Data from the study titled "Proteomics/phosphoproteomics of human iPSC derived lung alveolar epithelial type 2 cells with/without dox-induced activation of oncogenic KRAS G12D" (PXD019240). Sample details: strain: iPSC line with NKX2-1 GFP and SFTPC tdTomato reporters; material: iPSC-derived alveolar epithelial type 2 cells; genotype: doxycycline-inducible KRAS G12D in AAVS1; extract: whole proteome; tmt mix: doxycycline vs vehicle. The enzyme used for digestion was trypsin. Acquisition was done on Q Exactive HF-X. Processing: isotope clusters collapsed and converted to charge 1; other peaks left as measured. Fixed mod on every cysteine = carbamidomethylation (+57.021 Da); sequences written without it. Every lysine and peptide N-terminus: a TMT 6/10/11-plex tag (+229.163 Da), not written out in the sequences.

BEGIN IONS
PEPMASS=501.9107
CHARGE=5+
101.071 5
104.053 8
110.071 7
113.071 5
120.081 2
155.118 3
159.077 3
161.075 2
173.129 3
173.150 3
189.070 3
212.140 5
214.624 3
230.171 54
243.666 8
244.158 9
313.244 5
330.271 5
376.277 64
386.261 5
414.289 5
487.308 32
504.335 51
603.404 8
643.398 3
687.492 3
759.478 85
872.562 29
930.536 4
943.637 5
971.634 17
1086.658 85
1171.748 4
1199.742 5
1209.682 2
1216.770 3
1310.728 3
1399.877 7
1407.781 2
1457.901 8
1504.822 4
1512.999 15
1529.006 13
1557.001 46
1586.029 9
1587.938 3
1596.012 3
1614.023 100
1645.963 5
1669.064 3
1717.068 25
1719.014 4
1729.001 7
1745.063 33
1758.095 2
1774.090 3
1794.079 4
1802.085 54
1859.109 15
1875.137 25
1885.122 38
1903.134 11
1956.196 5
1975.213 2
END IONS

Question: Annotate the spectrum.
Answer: 376.28 -> y1 +K, 504.34 -> y2 +Q, 603.40 -> y3 +V, 759.48 -> b3 +KGD, 872.56 -> b4 +I, 971.63 -> b5 +V, 1086.66 -> b6 +D, 1199.74 -> b7 +I, 1557.00 -> b8 +K, 1614.02 -> b9 +G, 1745.06 -> b10 +M, 1802.09 -> b11 +G, 1903.13 -> b12 +T, 487.31 -> y2-NH3, 244.16 -> y2-NH3++, 1596.01 -> b9-H2O, 1885.12 -> b12-H2O, 943.64 -> a5, 1171.75 -> a7, 1529.01 -> a8, 1586.03 -> a9, 1717.07 -> a10, 1774.09 -> a11, 1875.14 -> a12, 159.08 -> int. GT, 161.08 -> int. GM-CO, 189.07 -> int. GM, 643.40 -> int. DIKG, 101.07 -> imm Q, 104.05 -> imm M, 230.17 -> tag ion

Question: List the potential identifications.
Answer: KGDIVDIKGMGTVQK
Posterior probability: 99%
Alternative assignments: -

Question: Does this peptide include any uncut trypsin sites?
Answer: 2 altogether: after K1 and K8.

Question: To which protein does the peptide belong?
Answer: Large ribosomal subunit protein eL21 (RPL21, P46778), residues 36 to 50.

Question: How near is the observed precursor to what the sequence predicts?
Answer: Theoretical m/z 501.9107; mass error 0.0 ppm.